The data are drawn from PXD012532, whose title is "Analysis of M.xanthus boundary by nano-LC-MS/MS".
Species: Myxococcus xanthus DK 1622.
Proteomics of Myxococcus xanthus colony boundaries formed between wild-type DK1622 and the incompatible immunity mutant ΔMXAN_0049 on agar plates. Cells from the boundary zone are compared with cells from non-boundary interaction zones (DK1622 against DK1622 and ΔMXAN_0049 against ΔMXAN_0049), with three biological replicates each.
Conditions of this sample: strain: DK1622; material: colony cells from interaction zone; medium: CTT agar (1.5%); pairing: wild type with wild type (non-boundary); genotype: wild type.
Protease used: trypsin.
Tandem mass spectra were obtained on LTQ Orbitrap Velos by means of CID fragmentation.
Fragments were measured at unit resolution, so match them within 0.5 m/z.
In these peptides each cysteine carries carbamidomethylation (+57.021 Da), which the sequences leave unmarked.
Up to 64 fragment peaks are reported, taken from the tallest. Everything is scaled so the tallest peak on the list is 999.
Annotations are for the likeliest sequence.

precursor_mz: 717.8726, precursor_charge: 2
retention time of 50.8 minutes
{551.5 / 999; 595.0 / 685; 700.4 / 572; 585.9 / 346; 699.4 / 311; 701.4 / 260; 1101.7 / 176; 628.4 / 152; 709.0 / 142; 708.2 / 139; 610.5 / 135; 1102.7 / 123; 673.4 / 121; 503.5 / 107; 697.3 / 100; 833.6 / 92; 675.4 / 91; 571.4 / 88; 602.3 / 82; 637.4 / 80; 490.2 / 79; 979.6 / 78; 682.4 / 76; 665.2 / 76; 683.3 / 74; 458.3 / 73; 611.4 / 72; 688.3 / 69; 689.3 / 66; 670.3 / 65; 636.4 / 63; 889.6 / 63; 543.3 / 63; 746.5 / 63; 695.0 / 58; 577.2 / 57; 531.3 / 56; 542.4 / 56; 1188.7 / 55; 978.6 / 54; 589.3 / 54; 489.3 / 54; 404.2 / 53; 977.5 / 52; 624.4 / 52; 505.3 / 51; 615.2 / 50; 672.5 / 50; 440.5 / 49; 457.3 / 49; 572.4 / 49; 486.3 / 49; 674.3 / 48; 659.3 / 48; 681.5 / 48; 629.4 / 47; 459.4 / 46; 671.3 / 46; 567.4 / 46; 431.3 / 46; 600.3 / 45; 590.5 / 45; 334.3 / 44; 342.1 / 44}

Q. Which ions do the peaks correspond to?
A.
  334.3 b3
  431.3 b4
  531.3 y5
  551.5 y11²⁺
  585.9 y12-H2O²⁺
  595.0 y12²⁺
  602.3 b6
  672.5 b7-NH3
  709.0 parent-H2O²⁺
  746.5 y7
  833.6 y8
  977.5 a10
  1101.7 y11
  1102.7 y11 13C
  1188.7 y12

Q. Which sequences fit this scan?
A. VFSPGNSSQTALAR
Chance of being right: 99%

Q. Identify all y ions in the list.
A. y5, y7, y8, y11 and y12.

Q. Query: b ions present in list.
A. b3, b4 and b6.

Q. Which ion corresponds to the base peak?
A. Ion y11²⁺ is the peak at m/z 551.5: the last 11 residues (PGNSSQTALAR), charge 2+.

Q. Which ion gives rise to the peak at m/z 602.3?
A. At m/z 602.3: b6, corresponding to the first 6 residues (VFSPGN), charge 1+.